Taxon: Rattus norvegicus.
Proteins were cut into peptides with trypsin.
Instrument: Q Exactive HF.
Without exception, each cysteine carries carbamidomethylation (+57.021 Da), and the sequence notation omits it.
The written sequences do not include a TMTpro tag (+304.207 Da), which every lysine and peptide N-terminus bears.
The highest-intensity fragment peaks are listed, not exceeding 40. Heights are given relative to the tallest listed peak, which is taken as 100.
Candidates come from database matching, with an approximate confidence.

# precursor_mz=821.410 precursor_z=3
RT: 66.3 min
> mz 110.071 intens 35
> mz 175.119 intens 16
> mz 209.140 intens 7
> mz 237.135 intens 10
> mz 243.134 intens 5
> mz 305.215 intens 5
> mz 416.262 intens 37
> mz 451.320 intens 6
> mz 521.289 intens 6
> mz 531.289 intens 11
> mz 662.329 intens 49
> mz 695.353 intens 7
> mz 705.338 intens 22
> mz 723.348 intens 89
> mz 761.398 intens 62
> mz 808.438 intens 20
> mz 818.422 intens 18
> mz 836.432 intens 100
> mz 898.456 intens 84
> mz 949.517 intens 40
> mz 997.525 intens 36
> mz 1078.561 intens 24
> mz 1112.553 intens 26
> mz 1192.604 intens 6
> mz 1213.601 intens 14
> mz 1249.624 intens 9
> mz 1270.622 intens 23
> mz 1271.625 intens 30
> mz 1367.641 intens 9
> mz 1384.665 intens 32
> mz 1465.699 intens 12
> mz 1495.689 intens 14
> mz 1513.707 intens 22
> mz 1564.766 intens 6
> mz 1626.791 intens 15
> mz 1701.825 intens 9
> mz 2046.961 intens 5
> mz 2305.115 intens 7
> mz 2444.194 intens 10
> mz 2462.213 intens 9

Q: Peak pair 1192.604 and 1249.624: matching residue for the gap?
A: Taking the difference yields 57.020, in agreement with glycine (G), residue mass 57.021.

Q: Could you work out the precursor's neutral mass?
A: The neutral mass is 2461.208 Da, from (m/z − 1.00728) × 3.

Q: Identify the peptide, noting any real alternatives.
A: SEDSILENGTDVHVMDLQR - confident

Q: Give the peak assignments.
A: y(1) = 175.119, y(3) = 416.262, y(4) = 531.289, y(5) = 662.329, y(6) = 761.398, y(7) = 898.456, y(8) = 997.525, y(9) = 1112.553, y(10) = 1213.601, y(11) = 1270.622, y(12) = 1384.665, y(13) = 1513.707, y(14) = 1626.791, b(2) = 521.289, b(4) = 723.348, b(5) = 836.432, b(6) = 949.517, b(7) = 1078.561, b(8) = 1192.604, b(9) = 1249.624, b(11) = 1465.699, b(12) = 1564.766, b(13) = 1701.825, b(16) = 2046.961, y(12)-NH3 = 1367.641, y(13)-H2O = 1495.689, b(4)-H2O = 705.338, b(5)-H2O = 818.422, a(4) = 695.353, a(5) = 808.438, parent = 2462.213, int. VH-CO = 209.140, int. VH = 237.135, int. LE = 243.134, imm. H = 110.071, cleaved tag = 305.215, y(11) iso1 = 1271.625